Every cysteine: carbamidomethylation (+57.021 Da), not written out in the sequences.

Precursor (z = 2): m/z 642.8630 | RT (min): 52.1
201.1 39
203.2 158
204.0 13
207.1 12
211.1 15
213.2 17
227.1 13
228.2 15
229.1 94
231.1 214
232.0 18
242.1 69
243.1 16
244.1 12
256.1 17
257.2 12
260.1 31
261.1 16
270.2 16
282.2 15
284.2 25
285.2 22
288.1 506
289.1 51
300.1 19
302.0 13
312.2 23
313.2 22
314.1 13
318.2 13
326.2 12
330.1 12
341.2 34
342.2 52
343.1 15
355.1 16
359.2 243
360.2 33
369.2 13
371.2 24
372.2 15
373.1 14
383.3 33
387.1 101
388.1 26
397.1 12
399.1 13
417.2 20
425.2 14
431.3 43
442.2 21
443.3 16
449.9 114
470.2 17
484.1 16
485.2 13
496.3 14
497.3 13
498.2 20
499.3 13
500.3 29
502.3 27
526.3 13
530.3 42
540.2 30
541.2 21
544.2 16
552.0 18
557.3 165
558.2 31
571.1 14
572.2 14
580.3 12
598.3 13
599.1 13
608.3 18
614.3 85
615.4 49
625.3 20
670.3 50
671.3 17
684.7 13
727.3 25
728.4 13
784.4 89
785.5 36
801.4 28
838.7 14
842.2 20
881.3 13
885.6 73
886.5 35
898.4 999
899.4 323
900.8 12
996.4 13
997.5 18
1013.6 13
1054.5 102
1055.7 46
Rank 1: VMGVPMIPLATR [99%]
Mods: none
Chemical formula: C57H101N15O14S2
Mass error: +1.6 ppm
Organism: Bacillus subtilis
Neutral mass: 1283.711 Da
Annotated peaks:
557.3	y5
670.3	y6
801.4	y7
898.4	y8
449.9	y8^2
1054.5	y10
231.1	b2
288.1	b3
387.1	b4
442.2	y4-18
540.2	y5-17
784.4	y7-17
203.2	a2
260.1	a3
359.2	a4
388.1	b4 M+1
558.2	y5 M+1
671.3	y6 M+1
785.5	y7-17 M+1
899.4	y8 M+1
1055.7	y10 M+1

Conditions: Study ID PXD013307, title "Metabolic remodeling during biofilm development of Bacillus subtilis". organism=Bacillus subtilis subsp. subtilis NCIB 3610 = ATCC 6051 = DSM 10. Sample conditions: strain: NCIB 3610; material: pellicle biofilm cells; time: 28 h. The digest was prepared with trypsin. Fragmentation was carried out by HCD. Fragment m/z values are accurate only to about 0.5.